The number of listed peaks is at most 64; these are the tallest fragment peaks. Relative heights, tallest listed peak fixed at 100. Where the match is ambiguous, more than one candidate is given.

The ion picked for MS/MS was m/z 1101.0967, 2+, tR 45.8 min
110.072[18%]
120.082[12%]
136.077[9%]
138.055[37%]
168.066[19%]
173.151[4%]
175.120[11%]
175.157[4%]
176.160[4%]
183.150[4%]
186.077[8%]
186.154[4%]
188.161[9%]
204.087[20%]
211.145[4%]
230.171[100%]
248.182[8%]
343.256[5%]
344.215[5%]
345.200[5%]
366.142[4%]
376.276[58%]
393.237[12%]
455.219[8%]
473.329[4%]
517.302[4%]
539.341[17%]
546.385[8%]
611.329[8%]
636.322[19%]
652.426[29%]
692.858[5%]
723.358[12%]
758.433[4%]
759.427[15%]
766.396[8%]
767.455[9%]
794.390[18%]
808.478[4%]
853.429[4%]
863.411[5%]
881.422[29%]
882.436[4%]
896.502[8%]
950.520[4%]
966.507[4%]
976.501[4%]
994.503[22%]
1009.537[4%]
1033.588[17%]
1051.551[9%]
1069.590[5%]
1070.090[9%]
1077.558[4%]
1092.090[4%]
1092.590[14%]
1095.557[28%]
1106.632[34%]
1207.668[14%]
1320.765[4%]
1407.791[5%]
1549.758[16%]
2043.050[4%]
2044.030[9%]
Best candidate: [TMT6plex]-YGGESASITPLEDLYK[TMT6plex] [99%]
Molecular formula: C94[13C]8H159N19[15N]2O32; Precursor error: +5.4 ppm; Bond coverage: 12 of 15; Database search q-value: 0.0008; Cleavage: one end was not made by the enzyme; Residues whose order the peaks leave open: G2-E4, P10-L11
Peak labels: 136.077 -> Y immonium | 183.150 -> internal PL-CO | 211.145 -> internal PL | 230.171 -> whole tag | 376.276 -> y1 | 393.237 -> b1 | 539.341 -> y2 | 636.322 -> b4 | 652.426 -> y3 | 723.358 -> b5 | 766.396 -> a6 | 767.455 -> y4 | 794.390 -> b6 | 853.429 -> a7 | 863.411 -> b7-H2O | 881.422 -> b7 | 896.502 -> y5 | 966.507 -> a8 | 976.501 -> b8-H2O | 994.503 -> b8 | 1092.090 -> parent-H2O^2 | 1092.590 -> parent-NH3^2 | 1095.557 -> b9 | 1106.632 -> y7 | 1207.668 -> y8 | 1320.765 -> y9 | 1407.791 -> y10 | 1549.758 -> b13

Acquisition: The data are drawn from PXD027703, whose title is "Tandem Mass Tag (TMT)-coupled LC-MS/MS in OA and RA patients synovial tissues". The sample was taken from Homo sapiens. Quantitative proteomics comparing synovial tissue from rheumatoid arthritis and osteoarthritis patients undergoing joint replacement. Patient samples were pooled into three groups per disease, TMT-labelled, combined into one multiplex and fractionated by high pH reversed phase; each run is one fraction of the mixed sample. Recorded for this sample: run type: fraction series; material: synovial tissue; mixed groups: rheumatoid arthritis pools and osteoarthritis pools; extract: high pH reversed-phase peptide fraction. For digestion, trypsin was used. Fragmentation: HCD; instrument: Q Exactive.